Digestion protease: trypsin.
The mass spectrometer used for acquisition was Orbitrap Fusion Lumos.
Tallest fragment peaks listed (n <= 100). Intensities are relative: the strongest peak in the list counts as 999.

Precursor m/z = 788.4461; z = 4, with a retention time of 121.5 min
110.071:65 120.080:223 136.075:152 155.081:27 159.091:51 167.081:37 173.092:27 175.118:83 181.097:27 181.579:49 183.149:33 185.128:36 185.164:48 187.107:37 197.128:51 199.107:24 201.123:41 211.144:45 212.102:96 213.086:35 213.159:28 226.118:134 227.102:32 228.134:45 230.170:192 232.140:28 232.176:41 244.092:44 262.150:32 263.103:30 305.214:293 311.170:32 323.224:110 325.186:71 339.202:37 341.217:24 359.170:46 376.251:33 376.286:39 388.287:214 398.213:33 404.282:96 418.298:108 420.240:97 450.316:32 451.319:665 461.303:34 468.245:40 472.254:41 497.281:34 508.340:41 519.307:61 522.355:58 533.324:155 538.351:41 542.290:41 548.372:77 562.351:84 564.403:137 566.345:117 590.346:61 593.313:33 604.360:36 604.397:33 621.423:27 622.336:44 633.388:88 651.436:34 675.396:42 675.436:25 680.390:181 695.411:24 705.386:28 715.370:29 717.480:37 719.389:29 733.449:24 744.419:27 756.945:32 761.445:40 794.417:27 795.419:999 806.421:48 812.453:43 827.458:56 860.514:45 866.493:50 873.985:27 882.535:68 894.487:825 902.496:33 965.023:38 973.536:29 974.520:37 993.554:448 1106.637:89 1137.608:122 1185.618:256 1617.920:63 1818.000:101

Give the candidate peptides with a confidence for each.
{"[TMTpro]-DLFDVVIVQAEK[TMTpro]PNFFNDK[TMTpro]": 0.99}

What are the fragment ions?
m/z 795.419: b4
m/z 894.487: b5
m/z 451.319: y1
m/z 993.554: b6
m/z 305.214: whole tag
m/z 1185.618: y7
m/z 120.080: F immonium
m/z 680.390: b3
m/z 533.324: b2
m/z 566.345: y2
m/z 1818.000: y10
m/z 420.240: b1
m/z 212.102: int PN
m/z 1106.637: b7
m/z 633.388: int AEK[TMTpro]
m/z 562.351: int EK[TMTpro]
m/z 1617.920: y8
m/z 827.458: y4
m/z 866.493: a5
m/z 185.164: int VI-CO
m/z 359.170: int PNF
m/z 228.134: int VQ
m/z 761.445: int QAEK[TMTpro]
m/z 965.023: y11-NH3²⁺
m/z 974.520: y5
m/z 593.313: y7²⁺
m/z 263.103: int FD
m/z 973.536: y11²⁺
m/z 213.159: int VI
m/z 873.985: y9²⁺
m/z 341.217: int IVQ

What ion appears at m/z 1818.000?
m/z 1818.000 is labelled y10, which refers to the last 10 residues (AEKPNFFNDK), charge 1+.